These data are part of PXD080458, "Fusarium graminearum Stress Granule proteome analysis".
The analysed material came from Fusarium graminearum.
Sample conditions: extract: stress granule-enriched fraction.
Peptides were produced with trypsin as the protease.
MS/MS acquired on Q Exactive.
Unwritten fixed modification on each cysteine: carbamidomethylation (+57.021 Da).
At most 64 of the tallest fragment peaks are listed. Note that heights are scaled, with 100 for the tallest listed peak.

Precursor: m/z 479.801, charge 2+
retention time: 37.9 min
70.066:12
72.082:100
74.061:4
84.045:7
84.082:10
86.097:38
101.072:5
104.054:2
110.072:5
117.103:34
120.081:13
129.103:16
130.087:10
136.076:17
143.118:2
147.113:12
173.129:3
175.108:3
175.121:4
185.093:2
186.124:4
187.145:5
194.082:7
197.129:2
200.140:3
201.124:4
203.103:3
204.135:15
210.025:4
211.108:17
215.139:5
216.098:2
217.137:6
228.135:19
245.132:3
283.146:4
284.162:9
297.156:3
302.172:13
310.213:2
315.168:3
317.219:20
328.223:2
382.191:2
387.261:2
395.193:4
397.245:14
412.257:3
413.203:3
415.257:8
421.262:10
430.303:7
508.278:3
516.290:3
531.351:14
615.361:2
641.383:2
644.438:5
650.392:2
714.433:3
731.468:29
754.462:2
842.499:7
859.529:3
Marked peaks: 72.08 [immonium V], 86.10 [immonium L/I], 731.47 [y7], 317.22 [y3], 228.14 [b2], 211.11 [b2-NH3], 129.10 [y1-H2O], 204.14 [y2], 531.35 [y5], 302.17 [int. SIT], 147.11 [y1], 84.08 [immonium K-NH3], 130.09 [y1-NH3], 421.26 [y8-H2O 2+], 284.16 [int. SIT-H2O], 415.26 [int. SITI], 84.05 [immonium Q-NH3], 430.30 [y4], 842.50 [y8-NH3], 215.14 [int. IT], 101.07 [immonium Q], 187.15 [int. IT-CO], 644.44 [y6], 201.12 [int. SI], 74.06 [immonium T], 186.12 [y2-H2O], 173.13 [int. SI-CO], 200.14 [a2], 315.17 [b3], 859.53 [y8], 297.16 [b3-H2O], 197.13 [int. IT-H2O], 310.21 [int. ITI-H2O], 328.22 [int. ITI], 216.10 [int. QS]
Rank 1: VQSITILGK
Assignment confidence: 99%
Explained intensity: 72%
Bonds covered: 8 of 8
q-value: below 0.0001
Protein's organism: Gibberella zeae
Neutral mass: 957.587 Da
Order not fixed by the main ion series: none